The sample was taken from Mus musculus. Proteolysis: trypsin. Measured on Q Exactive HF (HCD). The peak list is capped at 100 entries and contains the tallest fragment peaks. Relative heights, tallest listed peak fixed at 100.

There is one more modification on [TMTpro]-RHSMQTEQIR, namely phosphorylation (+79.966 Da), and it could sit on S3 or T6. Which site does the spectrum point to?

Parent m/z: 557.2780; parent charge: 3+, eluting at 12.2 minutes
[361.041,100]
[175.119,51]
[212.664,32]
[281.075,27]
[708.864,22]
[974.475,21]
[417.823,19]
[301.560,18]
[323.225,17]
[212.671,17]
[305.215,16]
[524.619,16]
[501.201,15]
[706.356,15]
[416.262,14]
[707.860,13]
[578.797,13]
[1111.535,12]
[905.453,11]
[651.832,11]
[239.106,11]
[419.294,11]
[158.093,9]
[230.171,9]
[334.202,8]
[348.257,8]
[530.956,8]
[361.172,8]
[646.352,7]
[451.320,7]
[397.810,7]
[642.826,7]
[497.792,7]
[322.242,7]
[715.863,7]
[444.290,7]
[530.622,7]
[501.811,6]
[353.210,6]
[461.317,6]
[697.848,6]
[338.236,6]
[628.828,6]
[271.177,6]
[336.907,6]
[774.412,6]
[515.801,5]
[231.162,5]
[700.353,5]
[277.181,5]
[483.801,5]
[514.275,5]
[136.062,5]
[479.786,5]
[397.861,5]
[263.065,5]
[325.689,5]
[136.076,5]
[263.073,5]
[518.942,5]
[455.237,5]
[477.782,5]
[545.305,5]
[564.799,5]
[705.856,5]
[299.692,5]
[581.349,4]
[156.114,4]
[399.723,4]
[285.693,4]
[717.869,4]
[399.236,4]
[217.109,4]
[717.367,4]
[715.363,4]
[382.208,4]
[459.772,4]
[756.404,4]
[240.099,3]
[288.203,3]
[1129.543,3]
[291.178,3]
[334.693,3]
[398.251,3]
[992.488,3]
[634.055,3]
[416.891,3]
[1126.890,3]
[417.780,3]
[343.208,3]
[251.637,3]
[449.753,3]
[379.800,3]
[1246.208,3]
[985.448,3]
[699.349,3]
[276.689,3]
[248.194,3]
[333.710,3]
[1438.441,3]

The modified site is S3, giving [TMTpro]-RHS[Phospho]MQTEQIR. The evidence from y5 at 646.352, y6 at 774.412 and y7 at 905.453 fits S3 and not T6.

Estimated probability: 99%
What each peak is: y1 (175.119), y2 (288.203), y3 (416.262), y4 (545.305), y5 (646.352), y6 (774.412), y7 (905.453), b1 (461.317), b1++ (231.162), b2++ (299.692), y1-NH3 (158.093), y2-NH3 (271.177), y3-H2O (398.251), y3-NH3 (399.236), y6-H2O (756.404), y8-H3PO4 (974.475), y9-H3PO4 (1111.535), b2-NH3 (581.349), b2-NH3++ (291.178), b3-H3PO4++ (334.202), b4-H3PO4++ (399.723), b6-H3PO4++ (514.275), b7-H3PO4++ (578.797), b8-H3PO4++ (642.826), p-H3PO4+++ (524.619), tag ion (305.215)